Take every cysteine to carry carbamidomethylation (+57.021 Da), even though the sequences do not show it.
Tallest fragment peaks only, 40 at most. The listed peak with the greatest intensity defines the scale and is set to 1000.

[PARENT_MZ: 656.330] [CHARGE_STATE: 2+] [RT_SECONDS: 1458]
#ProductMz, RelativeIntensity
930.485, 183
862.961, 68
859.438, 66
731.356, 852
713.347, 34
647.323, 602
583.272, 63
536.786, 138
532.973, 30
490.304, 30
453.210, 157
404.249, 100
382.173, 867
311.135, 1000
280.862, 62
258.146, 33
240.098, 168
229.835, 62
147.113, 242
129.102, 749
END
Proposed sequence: [Gln->pyro-Glu]-QQAAAKPDDKEK
Est. probability: 0.99
Formula: C55H90N16O21
From protein: ATP-dependent RNA helicase RhlE (rhlE, Q88D48)
Position in protein: 432-443
Neutral mass: 1310.645 Da
Stretches of unproven order: Q1-Q2, P7-D9, K10-E11
Peak labels: y(1) 147.113, y(3) 404.249, y(6) 731.356, y(8) 930.485, y(10)++ 536.786, b(2) 240.098, b(3) 311.135, b(4) 382.173, b(5) 453.210, b(11)++ 583.272, y(1)-H2O 129.102, y(2)-H2O 258.146, y(6)-H2O 713.347, p-H2O++ 647.323

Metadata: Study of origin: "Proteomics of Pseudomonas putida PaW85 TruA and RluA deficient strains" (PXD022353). Derived from Pseudomonas putida KT2440. Experimental condition: strain: PaW85 (KT2440 isogenic); material: whole cells; genotype: truA deletion; medium: M9 glucose + casamino acids; time: mid-log phase. The sample was digested using trypsin. For these measurements the instrument was LTQ Orbitrap XL.